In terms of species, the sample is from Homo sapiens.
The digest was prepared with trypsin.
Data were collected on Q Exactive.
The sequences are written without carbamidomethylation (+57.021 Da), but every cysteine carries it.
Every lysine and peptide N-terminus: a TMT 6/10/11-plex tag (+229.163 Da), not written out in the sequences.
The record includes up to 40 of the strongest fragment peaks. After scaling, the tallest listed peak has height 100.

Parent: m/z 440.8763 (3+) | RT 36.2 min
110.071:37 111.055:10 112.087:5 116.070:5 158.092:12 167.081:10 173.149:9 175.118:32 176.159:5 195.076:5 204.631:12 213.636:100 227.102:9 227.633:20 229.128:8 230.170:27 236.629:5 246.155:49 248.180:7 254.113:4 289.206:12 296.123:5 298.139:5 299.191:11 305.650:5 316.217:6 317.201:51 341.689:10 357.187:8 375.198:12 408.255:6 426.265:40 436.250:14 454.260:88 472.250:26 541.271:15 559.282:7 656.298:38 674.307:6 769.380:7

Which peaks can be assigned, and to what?
y1 +R: 175.118
y2 +A: 246.155
y3 +E: 375.198
y4 +P: 472.250
y4++: 236.629
b1 +S: 317.201
b2 +H: 454.260
b2++: 227.633
b4++ +LD: 341.689
y1-NH3: 158.092
y2-NH3: 229.128
y3-H2O: 357.187
y5-H3PO4: 541.271
y6-H3PO4: 656.298
y7-H3PO4: 769.380
b2-H2O: 436.250
a1: 289.206
a2: 426.265
internal PE: 227.102
internal PEA: 298.139
Imm-H: 110.071
Imm-R-NH3: 112.087
intact tag: 230.170

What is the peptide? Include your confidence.
SHLDS[Phospho]PEAR
Match confidence: confident, 99%

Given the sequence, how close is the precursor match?
The computed m/z is 440.8764; the error is therefore -0.2 ppm.